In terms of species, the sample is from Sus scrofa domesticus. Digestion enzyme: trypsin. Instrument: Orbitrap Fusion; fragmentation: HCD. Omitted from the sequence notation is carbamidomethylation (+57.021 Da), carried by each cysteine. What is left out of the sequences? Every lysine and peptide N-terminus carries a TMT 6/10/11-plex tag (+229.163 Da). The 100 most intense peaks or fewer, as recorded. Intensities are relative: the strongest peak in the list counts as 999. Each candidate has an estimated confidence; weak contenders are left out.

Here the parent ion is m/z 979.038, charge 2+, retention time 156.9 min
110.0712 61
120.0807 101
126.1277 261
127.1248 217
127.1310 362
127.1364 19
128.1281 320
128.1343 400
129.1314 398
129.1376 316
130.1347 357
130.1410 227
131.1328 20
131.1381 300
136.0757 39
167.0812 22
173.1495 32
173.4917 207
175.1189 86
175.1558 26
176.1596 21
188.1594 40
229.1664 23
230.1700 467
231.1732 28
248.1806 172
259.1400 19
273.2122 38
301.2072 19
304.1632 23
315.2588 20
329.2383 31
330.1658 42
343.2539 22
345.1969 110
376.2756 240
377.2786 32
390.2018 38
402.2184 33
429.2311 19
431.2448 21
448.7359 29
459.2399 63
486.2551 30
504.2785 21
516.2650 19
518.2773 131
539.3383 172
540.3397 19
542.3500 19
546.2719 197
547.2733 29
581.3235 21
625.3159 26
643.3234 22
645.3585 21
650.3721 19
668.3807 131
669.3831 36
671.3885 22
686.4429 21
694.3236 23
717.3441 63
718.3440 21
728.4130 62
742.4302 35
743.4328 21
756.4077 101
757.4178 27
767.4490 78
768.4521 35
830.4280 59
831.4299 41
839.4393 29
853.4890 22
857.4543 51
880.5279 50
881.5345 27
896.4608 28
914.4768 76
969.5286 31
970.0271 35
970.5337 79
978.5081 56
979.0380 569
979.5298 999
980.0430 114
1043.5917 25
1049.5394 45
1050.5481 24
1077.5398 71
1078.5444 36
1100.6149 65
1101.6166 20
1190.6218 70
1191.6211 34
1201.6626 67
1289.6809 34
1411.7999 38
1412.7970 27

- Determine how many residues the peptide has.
  It contains 14 residues.

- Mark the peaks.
  376.2756 (y1 +K) | 539.3383 (y2 +Y) | 668.3807 (y3 +E) | 767.4490 (y4 +V) | 880.5279 (y5 +L) | 1043.5917 (y6 +Y) | 1100.6149 (y7 +G) | 1201.6626 (y8 +T) | 1411.7999 (y10 +PI) | 345.1969 (b1 +D) | 402.2184 (b2 +G) | 459.2399 (b3 +G) | 546.2719 (b4 +S) | 643.3234 (b5 +P) | 756.4077 (b6 +I) | 857.4543 (b7 +T) | 914.4768 (b8 +G) | 1077.5398 (b9 +Y) | 1190.6218 (b10 +L) | 1289.6809 (b11 +V) | 650.3721 (y3-H2O) | 625.3159 (b5-H2O) | 839.4393 (b7-H2O) | 896.4608 (b8-H2O) | 431.2448 (a3) | 518.2773 (a4) | 728.4130 (a6) | 1049.5394 (a9) | 979.0380 (parent 2+) | 645.3585 (internal PITGYL) | 136.0757 (Imm-Y) | 230.1700 (cleaved tag) | 126.1277 (reporter ion) | 127.1248 (reporter ion) | 127.1310 (reporter ion) | 127.1364 (reporter ion) | 128.1281 (reporter ion) | 128.1343 (reporter ion) | 129.1314 (reporter ion) | 129.1376 (reporter ion) | 130.1347 (reporter ion) | 130.1410 (reporter ion) | 131.1328 (reporter ion) | 131.1381 (reporter ion) | 231.1732 (cleaved tag isotope) | 377.2786 (y1 isotope) | 540.3397 (y2 isotope) | 547.2733 (b4 isotope) | 669.3831 (y3 isotope) | 757.4178 (b6 isotope) | 768.4521 (y4 isotope) | 881.5345 (y5 isotope) | 1050.5481 (a9 isotope) | 1078.5444 (b9 isotope) | 1101.6166 (y7 isotope) | 1191.6211 (b10 isotope) | 1412.7970 (y10 isotope)

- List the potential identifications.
  DGGSPITGYLVEYK (very strong)

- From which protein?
  Titin (A0A480SN35), residues 12211 to 12224 (other genes whose proteins hold it: 19).